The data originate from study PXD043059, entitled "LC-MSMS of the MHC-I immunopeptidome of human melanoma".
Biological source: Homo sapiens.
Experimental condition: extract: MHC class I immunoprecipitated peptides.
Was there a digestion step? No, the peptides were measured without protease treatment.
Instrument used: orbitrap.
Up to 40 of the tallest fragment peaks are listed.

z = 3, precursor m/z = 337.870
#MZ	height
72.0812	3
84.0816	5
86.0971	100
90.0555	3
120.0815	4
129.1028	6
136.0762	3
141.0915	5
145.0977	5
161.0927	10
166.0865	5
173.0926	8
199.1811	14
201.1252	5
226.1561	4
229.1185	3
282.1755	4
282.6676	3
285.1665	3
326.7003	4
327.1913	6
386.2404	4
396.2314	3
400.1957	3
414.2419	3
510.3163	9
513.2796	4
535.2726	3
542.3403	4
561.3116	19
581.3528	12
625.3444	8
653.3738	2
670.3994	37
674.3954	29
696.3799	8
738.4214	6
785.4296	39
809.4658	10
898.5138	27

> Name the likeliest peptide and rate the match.
  LLDQRPKAA [0.99]

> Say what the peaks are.
86.10 imm L/I | 785.43 y_7 | 670.40 y_6 | 898.51 y_8 | 199.18 a_2 | 161.09 y_2 | 510.32 int(QRPK) | 327.19 y_6-NH3++ | 201.13 int(LD-CO) | 145.10 y_3++ | 84.08 imm K-NH3 | 226.16 int(PK) | 542.34 y_5 | 386.24 y_4 | 513.28 int(LDQR) | 400.20 int(DQR) | 90.06 y_1 | 229.12 int(LD) | 285.17 int(QR) | 653.37 y_6-NH3

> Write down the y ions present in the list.
y1, y2, y3, y4, y5, y6, y7 and y8.